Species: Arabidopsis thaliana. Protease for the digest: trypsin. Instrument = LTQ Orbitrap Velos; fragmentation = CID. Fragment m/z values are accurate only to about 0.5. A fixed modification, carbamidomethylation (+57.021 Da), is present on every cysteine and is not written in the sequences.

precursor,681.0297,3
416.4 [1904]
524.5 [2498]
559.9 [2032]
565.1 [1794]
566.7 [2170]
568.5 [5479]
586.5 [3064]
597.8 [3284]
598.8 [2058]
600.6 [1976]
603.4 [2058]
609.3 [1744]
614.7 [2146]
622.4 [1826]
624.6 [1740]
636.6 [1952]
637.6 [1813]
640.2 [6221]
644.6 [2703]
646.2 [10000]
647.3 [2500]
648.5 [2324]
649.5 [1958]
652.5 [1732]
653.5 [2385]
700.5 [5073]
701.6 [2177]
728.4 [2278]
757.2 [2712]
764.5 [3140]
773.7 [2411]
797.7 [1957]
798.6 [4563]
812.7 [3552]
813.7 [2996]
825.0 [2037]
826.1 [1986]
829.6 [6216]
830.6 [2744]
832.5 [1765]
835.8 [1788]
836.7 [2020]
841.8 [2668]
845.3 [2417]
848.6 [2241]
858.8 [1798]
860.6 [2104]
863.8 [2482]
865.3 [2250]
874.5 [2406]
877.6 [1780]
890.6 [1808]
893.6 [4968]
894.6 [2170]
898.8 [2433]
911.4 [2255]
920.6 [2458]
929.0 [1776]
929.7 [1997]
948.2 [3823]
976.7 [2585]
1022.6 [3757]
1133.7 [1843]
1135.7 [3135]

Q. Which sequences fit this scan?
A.
1. AINAAHVEATSFENGIGLVK	99%

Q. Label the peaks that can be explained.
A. y4 416.4, y6-18 568.5, y6 586.5, y7 700.5, y7+i 701.6, b14^2 728.4, b15^2 757.2, y8 829.6, y8+i 830.6, y16^2 836.7, b9 877.6, b18^2 898.8, b19^2 948.2, y9 976.7

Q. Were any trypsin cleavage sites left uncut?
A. There are none.

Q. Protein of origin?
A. ATP-dependent 6-phosphofructokinase 1 (PFK1, Q9M0F9), residues 243 to 262 (not unique: other genes encoding it, 2).